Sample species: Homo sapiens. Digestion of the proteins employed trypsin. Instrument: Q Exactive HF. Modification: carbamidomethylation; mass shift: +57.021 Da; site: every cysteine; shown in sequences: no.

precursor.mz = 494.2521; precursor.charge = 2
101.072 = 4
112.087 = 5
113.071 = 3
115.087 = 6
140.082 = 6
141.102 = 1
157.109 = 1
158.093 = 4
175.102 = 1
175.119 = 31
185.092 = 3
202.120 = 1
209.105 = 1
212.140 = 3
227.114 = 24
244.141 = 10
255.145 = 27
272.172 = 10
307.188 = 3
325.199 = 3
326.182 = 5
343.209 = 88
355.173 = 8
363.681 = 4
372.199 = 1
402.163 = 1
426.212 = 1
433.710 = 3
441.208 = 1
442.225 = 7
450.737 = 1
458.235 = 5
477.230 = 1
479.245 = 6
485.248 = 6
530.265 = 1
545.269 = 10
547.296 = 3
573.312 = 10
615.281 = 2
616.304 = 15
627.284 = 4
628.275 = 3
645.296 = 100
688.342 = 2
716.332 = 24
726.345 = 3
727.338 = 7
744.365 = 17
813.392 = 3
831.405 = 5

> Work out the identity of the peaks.
101.072 = imm(Q), 112.087 = imm(R-NH3), 157.109 = y1-H2O, 158.093 = y1-NH3, 175.119 = y1, 227.114 = b2-NH3, 244.141 = b2, 255.145 = y2-NH3, 272.172 = y2, 325.199 = y3-H2O, 326.182 = y3-NH3, 343.209 = y3, 355.173 = b3-NH3, 363.681 = y7-H2O++, 372.199 = b3, 402.163 = int QASD, 426.212 = b4-NH3, 441.208 = y4-NH3, 442.225 = y8-NH3++, 450.737 = y8++, 458.235 = y4, 485.248 = prec-H2O++, 530.265 = b5, 545.269 = y5, 616.304 = y6, 627.284 = b6-H2O, 628.275 = b6-NH3, 645.296 = b6, 688.342 = a7, 716.332 = b7, 727.338 = y7-NH3, 744.365 = y7, 813.392 = b8

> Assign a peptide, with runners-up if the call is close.
SRQASDAPR (prob. 99%)

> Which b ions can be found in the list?
b2, b3, b5, b6, b7 and b8.

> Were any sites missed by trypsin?
No cut occurred after R2, so the count is 1.